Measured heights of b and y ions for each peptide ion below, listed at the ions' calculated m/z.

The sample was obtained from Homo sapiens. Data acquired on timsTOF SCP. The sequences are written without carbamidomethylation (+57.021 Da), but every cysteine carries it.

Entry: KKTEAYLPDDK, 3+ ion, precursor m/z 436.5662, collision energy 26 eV
<peaks>
(262.1397,78.0) = y2
(361.1976,100.0) = b6(2+)
(377.1667,69.5) = y3
(474.2195,99.2) = y4
(487.2875,93.2) = b4
(558.3246,45.8) = b5
(587.3035,69.5) = y5
(721.3879,86.4) = b6
</peaks>

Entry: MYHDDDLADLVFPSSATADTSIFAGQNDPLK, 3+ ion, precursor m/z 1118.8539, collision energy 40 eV
<peaks>
(357.2496,58.4) = y3
(472.2766,89.0) = y4
(495.2562,27.9) = y9(2+)
(586.3195,48.0) = y5
(595.2451,83.8) = b10(2+)
(644.7794,84.4) = b11(2+)
(714.3781,46.1) = y6
(718.3135,100.0) = b12(2+)
(771.3995,40.9) = y7
(789.3939,57.8) = y15(2+)
(842.4366,45.5) = y8
(853.8719,16.9) = b15(2+)
(889.3905,81.2) = b16(2+)
(911.9445,46.1) = y18(2+)
(939.9144,40.3) = b17(2+)
(960.4709,61.0) = y19(2+)
(961.3720,15.6) = b8
(975.4329,79.9) = b18(2+)
(989.5051,81.2) = y9
(1032.9464,47.4) = b19(2+)
(1034.0051,56.5) = y20(2+)
(1076.3989,72.7) = b9
(1102.5891,53.2) = y10
(1126.9862,59.7) = b21(2+)
(1189.4830,54.5) = b10
(1189.6212,31.8) = y11
(1257.0625,55.9) = b23(2+)
(1288.5514,30.5) = b11
(1292.5811,55.2) = b24(2+)
(1405.6958,37.7) = y13
</peaks>

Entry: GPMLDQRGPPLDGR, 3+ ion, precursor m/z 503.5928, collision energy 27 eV
<peaks>
(232.1404,95.8) = y2
(286.1220,43.5) = b3
(399.2061,42.7) = b4
(434.2434,58.6) = y8(2+)
(460.2514,40.7) = y4
(498.2727,100.0) = y9(2+)
(555.7861,82.1) = y10(2+)
(557.3042,39.3) = y5
(612.3282,89.0) = y11(2+)
(677.8484,97.3) = y12(2+)
(711.3784,42.1) = y7
(726.3748,100.0) = y13(2+)
</peaks>

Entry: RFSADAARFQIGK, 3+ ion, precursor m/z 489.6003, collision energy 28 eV
<peaks>
(304.1768,18.0) = b2
(317.2183,13.8) = y3
(391.2088,20.3) = b3
(438.2278,40.2) = b8(2+)
(445.7640,44.0) = y8(2+)
(462.2459,31.8) = b4
(503.2774,27.3) = y9(2+)
(511.7620,100.0) = b9(2+)
(575.7913,86.2) = b10(2+)
(577.2729,58.5) = b5
(592.3453,22.8) = y5
(632.3333,57.9) = b11(2+)
(648.3100,31.8) = b6
(655.8462,74.9) = y12(2+)
(660.8440,84.6) = b12(2+)
(719.3471,23.8) = b7
(819.4835,14.5) = y7
(1005.5476,18.0) = y9
</peaks>

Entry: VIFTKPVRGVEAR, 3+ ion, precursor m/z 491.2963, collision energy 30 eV
<peaks>
(246.1561,23.0) = y2
(344.1985,14.6) = y6(2+)
(360.2282,22.2) = b3
(375.1987,25.5) = y3
(393.7327,19.9) = y7(2+)
(442.2591,76.2) = y8(2+)
(474.2671,15.9) = y4
(506.3065,21.8) = y9(2+)
(531.2885,19.7) = y5
(556.8304,48.3) = y10(2+)
(630.3646,100.0) = y11(2+)
(686.9066,22.2) = y12(2+)
(687.3896,16.1) = y6
(883.5108,10.7) = y8
</peaks>

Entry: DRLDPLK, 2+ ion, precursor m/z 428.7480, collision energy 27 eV
<peaks>
(260.1969,23.0) = y2
(272.1353,18.2) = b2
(357.2496,67.8) = y3
(385.2194,29.2) = b3
(472.2766,14.3) = y4
(500.2463,100.0) = b4
(585.3607,20.7) = y5
(597.2991,36.8) = b5
(710.3832,37.0) = b6
</peaks>